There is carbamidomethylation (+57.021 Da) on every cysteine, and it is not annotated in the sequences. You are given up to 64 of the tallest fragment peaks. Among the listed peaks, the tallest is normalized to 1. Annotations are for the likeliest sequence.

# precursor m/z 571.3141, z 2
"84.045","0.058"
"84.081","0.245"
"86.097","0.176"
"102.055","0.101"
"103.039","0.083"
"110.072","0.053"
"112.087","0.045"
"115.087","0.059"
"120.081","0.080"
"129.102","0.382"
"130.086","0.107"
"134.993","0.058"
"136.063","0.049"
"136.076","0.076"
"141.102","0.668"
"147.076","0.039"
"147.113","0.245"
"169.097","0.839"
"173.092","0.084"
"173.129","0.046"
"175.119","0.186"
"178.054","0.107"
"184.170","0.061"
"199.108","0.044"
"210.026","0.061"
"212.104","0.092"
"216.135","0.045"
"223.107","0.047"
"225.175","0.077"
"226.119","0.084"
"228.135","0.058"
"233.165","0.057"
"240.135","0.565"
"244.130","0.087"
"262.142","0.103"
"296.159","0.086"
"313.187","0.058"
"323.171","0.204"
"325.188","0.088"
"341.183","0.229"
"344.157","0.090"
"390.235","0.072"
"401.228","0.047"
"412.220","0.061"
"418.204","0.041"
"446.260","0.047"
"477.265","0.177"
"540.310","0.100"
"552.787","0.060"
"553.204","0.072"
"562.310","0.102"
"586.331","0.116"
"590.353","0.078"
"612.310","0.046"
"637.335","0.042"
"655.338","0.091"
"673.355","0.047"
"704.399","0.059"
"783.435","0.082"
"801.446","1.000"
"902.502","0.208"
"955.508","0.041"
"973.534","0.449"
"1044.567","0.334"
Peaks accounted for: imm(K-NH3) = 84.08 | imm(L/I) = 86.10 | y1-H2O = 129.10 | y1-NH3 = 130.09 | a2 = 141.10 | y1 = 147.11 | b2 = 169.10 | int AT = 173.09 | int TP = 199.11 | int PN = 212.10 | int SK = 216.14 | int NL = 228.14 | b3 = 240.14 | y2-H2O = 244.13 | y2 = 262.14 | a4 = 313.19 | b4-H2O = 323.17 | int PNL = 325.19 | b4 = 341.18 | y3 = 390.24 | y7++ = 401.23 | int PNLS = 412.22 | y4 = 477.27 | precursor-H2O++ = 562.31 | y5 = 590.35 | int PNLSKD = 655.34 | y6 = 704.40 | y7-H2O = 783.44 | y7 = 801.45 | y8 = 902.50 | y9 = 973.53 | y10 = 1044.57
Possible identities:
#1 PAATPNLSKDK, probability 0.99
PTMs: none
Formula: C49H84N14O17
Calculated mass: 1140.6139 Da
Share of listed intensity explained: 76%
Cleavages seen: 10 of 10
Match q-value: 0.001
Source protein: Protein MRH1 (MRH1, Q12117)
Residues: 292-302
Taxon: Saccharomyces cerevisiae
Stretches of unproven order: none

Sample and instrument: The study's record names Chlamydomonas reinhardtii and Saccharomyces cerevisiae. Recorded for this sample: material: cell lysate; medium: full medium with 2% glucose; extract: GFP-Trap co-immunoprecipitation, on-bead tryptic digest. Proteins were proteolysed with trypsin. Spectrometer: Q Exactive HF. The peak lists were processed by MaxQuant, which moves fragments of known charge to their 1+ m/z.